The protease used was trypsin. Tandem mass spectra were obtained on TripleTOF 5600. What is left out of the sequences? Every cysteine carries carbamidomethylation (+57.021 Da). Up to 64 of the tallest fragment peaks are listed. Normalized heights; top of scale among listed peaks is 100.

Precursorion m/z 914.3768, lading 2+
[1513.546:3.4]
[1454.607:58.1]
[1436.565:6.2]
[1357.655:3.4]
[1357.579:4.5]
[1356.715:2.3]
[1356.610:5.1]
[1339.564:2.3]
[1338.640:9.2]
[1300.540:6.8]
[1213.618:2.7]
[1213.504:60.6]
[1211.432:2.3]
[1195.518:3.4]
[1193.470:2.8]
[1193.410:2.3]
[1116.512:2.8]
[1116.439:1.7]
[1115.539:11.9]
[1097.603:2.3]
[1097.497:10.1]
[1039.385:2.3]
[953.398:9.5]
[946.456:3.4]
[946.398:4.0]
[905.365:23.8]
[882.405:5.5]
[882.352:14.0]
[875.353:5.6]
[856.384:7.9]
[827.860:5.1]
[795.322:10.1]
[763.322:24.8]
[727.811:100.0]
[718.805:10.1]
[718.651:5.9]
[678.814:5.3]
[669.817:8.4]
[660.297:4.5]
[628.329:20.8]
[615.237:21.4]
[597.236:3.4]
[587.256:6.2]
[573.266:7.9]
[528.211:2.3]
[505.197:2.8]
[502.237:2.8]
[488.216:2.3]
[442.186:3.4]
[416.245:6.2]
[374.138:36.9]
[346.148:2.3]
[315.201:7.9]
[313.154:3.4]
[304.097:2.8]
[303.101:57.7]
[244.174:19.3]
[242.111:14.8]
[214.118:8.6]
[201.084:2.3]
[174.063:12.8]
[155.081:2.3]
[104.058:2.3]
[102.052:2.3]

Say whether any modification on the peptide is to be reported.
Yes, it carries acetylation on the N-terminus and phosphorylation on S11.

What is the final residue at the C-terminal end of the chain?
Lysine, K.

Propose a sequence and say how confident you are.
(+42.01)-MEAPGSPYASS(+79.97)PDTAPK (98%)

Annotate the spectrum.
y3 315.201; y4 416.245; y6 628.329; y7 795.322; y8 882.352; y9 953.398; y10 1116.439; y11 1213.504; y12 1300.540; y13 1357.579; y14 1454.607; y14(2+) 727.811; y15(2+) 763.322; y16(2+) 827.860; b2 303.101; b3 374.138; b5 528.211; b6 615.237; b8 875.353; b9 946.398; b14 1513.546; y11-H3PO4 1115.539; y11-H2O 1195.518; y13-H2O 1339.564; y14-H3PO4(2+) 678.814; y14-H2O(2+) 718.805; b6-H2O 597.236; a3 346.148; precursor-H2O(2+) 905.365; int PG 155.081; int EA 201.084; int PGS 242.111; int PGSPYA 573.266

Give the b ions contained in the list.
b2, b3, b5, b6, b8, b9 and b14.